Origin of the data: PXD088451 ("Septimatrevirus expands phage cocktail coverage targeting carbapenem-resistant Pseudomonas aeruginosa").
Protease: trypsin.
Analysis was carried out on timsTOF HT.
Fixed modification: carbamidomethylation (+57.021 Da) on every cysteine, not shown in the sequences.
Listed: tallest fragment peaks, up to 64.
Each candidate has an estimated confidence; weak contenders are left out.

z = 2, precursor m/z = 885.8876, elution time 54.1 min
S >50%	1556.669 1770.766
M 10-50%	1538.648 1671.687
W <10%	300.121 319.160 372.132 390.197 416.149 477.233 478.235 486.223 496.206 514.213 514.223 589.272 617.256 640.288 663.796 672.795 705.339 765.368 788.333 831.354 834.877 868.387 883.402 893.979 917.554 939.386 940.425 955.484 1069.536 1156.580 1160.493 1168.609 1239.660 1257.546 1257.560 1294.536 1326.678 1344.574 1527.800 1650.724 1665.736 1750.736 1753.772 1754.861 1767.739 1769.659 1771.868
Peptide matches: {"VDPDSPGYGGWYSADGK": "99%"}
Modified residues: none | Calculated mass: 1769.7533 Da | Precursor mass error: +4.2 ppm | Observed mass: 1769.761 Da
Annotation:
mz,ion
319.16,y3
390.20,y4
477.23,y5
640.29,y6
883.40,y8
940.43,y9
1160.49,y11
1257.56,y12
1344.57,y13
672.80,y13(2+)
1556.67,y15
1671.69,y16
514.21,b5
831.35,b8
1294.54,b12
663.80,y13-18(2+)
1538.65,y15-18
496.21,b5-18
1770.77,parent
617.26,int(PDSPGY)